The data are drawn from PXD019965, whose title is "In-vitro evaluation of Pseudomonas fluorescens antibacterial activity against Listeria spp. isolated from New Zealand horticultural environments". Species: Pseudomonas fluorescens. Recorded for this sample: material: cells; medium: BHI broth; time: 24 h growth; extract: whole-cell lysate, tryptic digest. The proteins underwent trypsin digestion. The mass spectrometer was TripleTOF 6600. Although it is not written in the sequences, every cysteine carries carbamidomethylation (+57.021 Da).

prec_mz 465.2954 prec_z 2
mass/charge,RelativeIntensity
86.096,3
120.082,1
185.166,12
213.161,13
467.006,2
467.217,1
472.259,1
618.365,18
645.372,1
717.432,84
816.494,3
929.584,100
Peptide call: LVVGLAMVK [very likely, 90%]
Formula: C43H80N10O10S | Monoisotopic mass: 928.5780 Da | Share of listed intensity explained: 97% | Cleavages seen: 3 of 8 | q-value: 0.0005 | Stretches of unproven order: G4-K9
What each peak is:
mz,ion
618.365,y6
717.432,y7
816.494,y8
213.161,b2
185.166,a2
929.584,prec
86.096,Imm-L/I